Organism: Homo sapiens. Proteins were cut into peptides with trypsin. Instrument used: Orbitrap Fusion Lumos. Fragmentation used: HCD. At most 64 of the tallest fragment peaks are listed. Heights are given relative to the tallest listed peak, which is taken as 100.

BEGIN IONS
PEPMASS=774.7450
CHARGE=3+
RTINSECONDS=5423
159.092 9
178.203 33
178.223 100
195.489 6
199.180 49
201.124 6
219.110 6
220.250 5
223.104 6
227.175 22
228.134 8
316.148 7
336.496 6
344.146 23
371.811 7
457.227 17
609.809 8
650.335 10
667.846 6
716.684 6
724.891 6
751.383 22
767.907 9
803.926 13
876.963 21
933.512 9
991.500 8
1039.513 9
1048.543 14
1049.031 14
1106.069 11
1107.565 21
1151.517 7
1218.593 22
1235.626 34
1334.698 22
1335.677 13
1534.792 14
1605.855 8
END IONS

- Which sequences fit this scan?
  ILDDIFASLVQNK[+114.0429]TTSDLSK (prob. 99%)

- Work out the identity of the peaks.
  {"y6": 650.34, "y7": 751.38, "y9": 1107.57, "y10": 1235.63, "y11": 1334.70, "y11++": 667.85, "y13": 1534.79, "y13++": 767.91, "y14": 1605.86, "y15++": 876.96, "y16++": 933.51, "y18++": 1048.54, "b2": 227.18, "b4": 457.23, "y10-NH3": 1218.59, "y10-NH3++": 609.81, "y18-H2O++": 1039.51, "a2": 199.18, "int SL": 201.12, "int VQ": 228.13, "int SDL": 316.15, "int LDD": 344.15}

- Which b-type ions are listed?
  b2 and b4.

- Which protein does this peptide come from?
  Lysine-specific demethylase 3A (KDM3A, Q9Y4C1), residues 906 to 925.

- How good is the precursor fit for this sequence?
  Calculated m/z 774.7444 implies an error of +0.7 ppm.